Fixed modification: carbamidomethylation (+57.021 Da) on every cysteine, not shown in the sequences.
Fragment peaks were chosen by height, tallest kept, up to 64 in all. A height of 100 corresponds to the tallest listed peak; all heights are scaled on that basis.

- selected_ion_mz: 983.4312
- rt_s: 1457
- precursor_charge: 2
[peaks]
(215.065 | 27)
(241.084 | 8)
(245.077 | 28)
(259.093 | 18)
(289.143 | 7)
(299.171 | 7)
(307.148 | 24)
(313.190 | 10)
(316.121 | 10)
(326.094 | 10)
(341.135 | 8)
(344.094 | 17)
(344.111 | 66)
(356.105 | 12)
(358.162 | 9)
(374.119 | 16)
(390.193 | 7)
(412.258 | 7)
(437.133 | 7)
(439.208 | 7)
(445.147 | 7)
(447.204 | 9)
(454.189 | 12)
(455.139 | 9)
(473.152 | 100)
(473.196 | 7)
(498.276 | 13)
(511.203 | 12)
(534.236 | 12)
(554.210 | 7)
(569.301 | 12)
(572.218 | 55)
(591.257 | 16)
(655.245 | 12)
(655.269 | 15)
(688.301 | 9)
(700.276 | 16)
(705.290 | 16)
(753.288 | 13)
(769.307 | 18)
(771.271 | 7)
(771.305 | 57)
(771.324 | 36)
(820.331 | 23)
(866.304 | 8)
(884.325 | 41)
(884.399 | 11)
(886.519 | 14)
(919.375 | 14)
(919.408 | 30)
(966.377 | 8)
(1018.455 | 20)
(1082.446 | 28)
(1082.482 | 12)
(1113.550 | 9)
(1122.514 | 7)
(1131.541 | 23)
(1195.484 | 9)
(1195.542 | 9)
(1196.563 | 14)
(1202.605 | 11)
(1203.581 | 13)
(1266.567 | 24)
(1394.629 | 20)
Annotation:
- 307.148: y2 +CK
- 511.203: y4 +GM[Oxidation]
- 655.245: y6 +GS
- 769.307: y7 +N
- 884.325: y8 +D
- 1082.446: y10 +VV
- 1195.542: y11 +L
- 1266.567: y12 +A
- 1394.629: y13 +Q
- 215.065: b2 +[Acetyl]-GD
- 344.111: b3 +E
- 473.152: b4 +E
- 572.218: b5 +V
- 700.276: b6 +Q
- 771.324: b7 +A
- 884.399: b8 +L
- 447.204: y4-CH4SO
- 534.236: y5-CH4SO
- 591.257: y6-CH4SO
- 866.304: y8-H2O
- 966.377: y9-NH3
- 1018.455: y10-CH4SO
- 1131.541: y11-CH4SO
- 326.094: b3-H2O
- 455.139: b4-H2O
- 554.210: b5-H2O
- 241.084: internal EE-H2O
- 245.077: internal DE
- 259.093: internal EE
- 299.171: internal VQA
- 356.105: internal DEE-H2O
- 358.162: internal EEV
- 374.119: internal DEE
- 412.258: internal VQAL
Peptide call: [Acetyl]-GDEEVQALVVDNGSGM[Oxidation]CK 0.99
PTMs: acetylation on the N-terminus and oxidation on M16 | Calculated mass: 1964.8456 Da | Bonds covered: 12 of 17 | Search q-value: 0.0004 | Measured neutral mass: 1964.848 Da

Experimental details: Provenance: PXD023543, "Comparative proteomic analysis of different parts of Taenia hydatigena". organism=Taenia hydatigena. Cyst parts ground in liquid nitrogen with protease inhibitors, centrifuged, filtered; SDS-PAGE, gel bands in-gel digested; nanoLC-MS/MS on LTQ Orbitrap Velos, DDA top 8, HCD; Mascot search against Taenia solium database, iBAQ label-free quantification. The proteins were cleaved with trypsin.